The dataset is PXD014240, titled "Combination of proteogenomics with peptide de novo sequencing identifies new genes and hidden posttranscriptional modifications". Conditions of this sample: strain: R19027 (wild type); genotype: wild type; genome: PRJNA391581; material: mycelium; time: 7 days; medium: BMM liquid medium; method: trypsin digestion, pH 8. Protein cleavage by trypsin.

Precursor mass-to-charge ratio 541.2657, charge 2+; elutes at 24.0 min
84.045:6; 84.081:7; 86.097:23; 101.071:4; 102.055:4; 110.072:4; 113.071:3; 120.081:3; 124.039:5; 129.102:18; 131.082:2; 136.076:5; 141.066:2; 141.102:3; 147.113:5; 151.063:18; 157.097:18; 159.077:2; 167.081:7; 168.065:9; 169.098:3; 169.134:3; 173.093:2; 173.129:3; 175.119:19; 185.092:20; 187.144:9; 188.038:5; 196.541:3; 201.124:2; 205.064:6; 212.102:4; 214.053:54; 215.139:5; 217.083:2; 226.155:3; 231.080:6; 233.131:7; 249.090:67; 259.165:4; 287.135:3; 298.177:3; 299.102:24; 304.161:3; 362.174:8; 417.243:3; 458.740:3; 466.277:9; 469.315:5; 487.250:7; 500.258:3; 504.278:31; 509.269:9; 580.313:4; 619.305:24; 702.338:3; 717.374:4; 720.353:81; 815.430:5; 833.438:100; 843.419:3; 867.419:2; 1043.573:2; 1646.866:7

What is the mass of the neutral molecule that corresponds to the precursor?
1080.517 Da; that is (m/z − 1.00728) times 2.

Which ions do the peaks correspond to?
y1	175.119
y2	304.161
y3	417.243
y4	504.278
y5	619.305
y6	720.353
y7	833.438
b2	249.090
b3	362.174
y2-17	287.135
y4-17	487.250
y6-18	702.338
y7-18	815.430
b2-64	185.092
b2-18	231.080
b3-64	298.177
int SI-28	173.129
int IT-28	187.144
int SI	201.124
int IT	215.139
int TD	217.083
imm. E-18	84.045
imm. L/I	86.097
imm. E	102.055

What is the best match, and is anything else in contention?
TM[Oxidation]ITDSIER
How sure: high, 99%
Other contenders: none

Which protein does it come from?
UBA domain-containing protein (SMACR_07551, A0A8S8ZZB0), residues 505 to 513.

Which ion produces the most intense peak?
m/z 833.438 is due to y7, that is, the last 7 residues (ITDSIER), charge 1+.

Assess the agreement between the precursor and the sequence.
Expected m/z 541.2633; deviation +4.4 ppm.